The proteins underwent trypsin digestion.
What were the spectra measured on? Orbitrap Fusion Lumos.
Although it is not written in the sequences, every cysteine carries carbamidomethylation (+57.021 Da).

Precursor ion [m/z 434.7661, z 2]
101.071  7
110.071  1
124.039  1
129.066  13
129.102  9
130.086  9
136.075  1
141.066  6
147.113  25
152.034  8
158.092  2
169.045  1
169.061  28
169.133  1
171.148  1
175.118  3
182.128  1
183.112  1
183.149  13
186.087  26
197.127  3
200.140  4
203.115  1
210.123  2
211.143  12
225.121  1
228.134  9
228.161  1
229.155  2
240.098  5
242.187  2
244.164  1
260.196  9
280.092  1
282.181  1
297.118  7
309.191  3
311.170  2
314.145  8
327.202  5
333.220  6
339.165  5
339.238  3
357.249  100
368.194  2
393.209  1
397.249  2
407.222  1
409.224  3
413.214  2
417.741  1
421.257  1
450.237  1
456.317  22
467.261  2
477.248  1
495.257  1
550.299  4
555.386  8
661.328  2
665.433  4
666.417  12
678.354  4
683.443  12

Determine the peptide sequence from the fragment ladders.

With m/z 434.7661 and charge 2+, the precursor has a neutral mass of 867.518 Da.

The y-ion series, read from the C-terminus, with a start of 19.018 (water plus a proton):
y1 147.113: +128.095 = K
y2 260.196: +113.083 = L/I
y3 357.249: +97.053 = P
y4 456.317: +99.068 = V
y5 555.386: +99.069 = V
y6 683.443: +128.057 = Q
From the last y ion to the intact peptide (MH+): 185.08 = a gap, perhaps A + N, or G + Q

b series from the N-terminal end, starting value H+ (1.007):
b2 186.087: +185.080 = a gap, perhaps A + N, or G + Q
b3 314.145: +128.058 = Q
b4 413.214: +99.069 = V

Partial sequence: (185.080 Da)QVVPLK. Mass does not tell L from I, so L stands for either.

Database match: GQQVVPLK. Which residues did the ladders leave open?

185.080 Da is GQ, whose residues add up to 185.080.
Total: 867.518 Da calculated, 867.518 Da from the precursor.

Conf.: very high
Assigned peaks: [(101.071, "immonium Q"), (129.102, "y1-H2O"), (130.086, "y1-NH3"), (147.113, "y1"), (158.092, "a2"), (169.061, "b2-NH3"), (169.133, "int(VP-CO)"), (183.149, "int(PL-CO)"), (186.087, "b2"), (197.127, "int(VP)"), (200.140, "int(QV-CO)"), (211.143, "int(PL)"), (228.134, "int(QV)"), (242.187, "y2-H2O"), (260.196, "y2"), (297.118, "b3-NH3"), (314.145, "b3"), (327.202, "int(QVV)"), (339.238, "y3-H2O"), (357.249, "y3"), (413.214, "b4"), (456.317, "y4"), (495.257, "b5-NH3"), (555.386, "y5"), (666.417, "y6-NH3"), (683.443, "y6")]